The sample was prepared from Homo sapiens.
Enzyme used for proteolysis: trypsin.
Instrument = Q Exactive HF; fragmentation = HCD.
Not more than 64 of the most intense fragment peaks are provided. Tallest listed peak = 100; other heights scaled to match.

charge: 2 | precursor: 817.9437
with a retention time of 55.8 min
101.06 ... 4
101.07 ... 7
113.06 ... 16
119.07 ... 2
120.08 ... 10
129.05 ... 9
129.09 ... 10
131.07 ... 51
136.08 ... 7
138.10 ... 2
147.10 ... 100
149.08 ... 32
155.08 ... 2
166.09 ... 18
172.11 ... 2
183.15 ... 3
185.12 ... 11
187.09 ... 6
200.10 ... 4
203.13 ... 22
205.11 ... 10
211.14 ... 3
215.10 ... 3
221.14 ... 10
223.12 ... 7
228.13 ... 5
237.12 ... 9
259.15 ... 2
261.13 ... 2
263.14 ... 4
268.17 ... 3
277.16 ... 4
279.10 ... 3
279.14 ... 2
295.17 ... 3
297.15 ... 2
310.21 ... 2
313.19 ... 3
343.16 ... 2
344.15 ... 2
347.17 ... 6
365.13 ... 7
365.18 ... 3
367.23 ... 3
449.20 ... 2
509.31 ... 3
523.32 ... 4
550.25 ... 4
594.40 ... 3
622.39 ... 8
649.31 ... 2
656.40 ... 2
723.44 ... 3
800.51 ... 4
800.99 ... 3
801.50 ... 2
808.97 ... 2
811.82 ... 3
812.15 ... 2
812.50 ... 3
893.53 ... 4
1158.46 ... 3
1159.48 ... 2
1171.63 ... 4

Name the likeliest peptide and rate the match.
AALGPLVTGLYDVQAF, probability 0.99

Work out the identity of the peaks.
- immonium Q, 101.07
- immonium F, 120.08
- immonium Y, 136.08
- y1, 166.09
- y2, 237.12
- b4-18, 295.17
- b4, 313.19
- y3-18, 347.17
- y3, 365.18
- b6, 523.32
- a7, 594.40
- b7, 622.39
- b8, 723.44
- b10, 893.53
- b12, 1171.63